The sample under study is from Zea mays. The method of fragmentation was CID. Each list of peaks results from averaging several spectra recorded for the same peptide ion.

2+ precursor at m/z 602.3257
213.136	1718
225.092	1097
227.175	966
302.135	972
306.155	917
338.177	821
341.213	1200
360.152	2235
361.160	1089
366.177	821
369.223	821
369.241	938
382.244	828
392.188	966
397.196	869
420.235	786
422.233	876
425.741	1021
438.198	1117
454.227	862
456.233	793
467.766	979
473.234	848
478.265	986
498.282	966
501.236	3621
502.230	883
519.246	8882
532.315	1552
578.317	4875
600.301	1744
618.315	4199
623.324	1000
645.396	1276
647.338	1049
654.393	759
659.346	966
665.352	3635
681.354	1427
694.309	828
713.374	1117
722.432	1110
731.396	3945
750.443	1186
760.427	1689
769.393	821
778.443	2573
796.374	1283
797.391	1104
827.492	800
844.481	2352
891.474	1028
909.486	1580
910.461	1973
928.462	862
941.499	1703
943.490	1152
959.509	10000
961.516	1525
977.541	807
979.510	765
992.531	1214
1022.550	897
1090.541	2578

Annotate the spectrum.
{"519.246": "y4", "618.315": "y5 +V", "731.396": "y6 +I", "844.481": "y7 +L", "959.509": "y8 +D", "1090.541": "y9 +M", "360.152": "b3 +LMD", "473.234": "b4 +L", "1022.550": "b9", "501.236": "y4-H2O", "600.301": "y5-H2O", "941.499": "y8-H2O", "225.092": "int. HS", "227.175": "int. LI", "338.177": "int. HSL", "361.160": "b3 isotope"}

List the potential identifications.
LMDLIVHSLY - very strong

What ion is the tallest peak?
The peak at m/z 959.509 is assigned to y8, which represents the last 8 residues (DLIVHSLY), charge 1+.

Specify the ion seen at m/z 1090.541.
At m/z 1090.541 the ion is y9, which denotes the last 9 residues (MDLIVHSLY), charge 1+.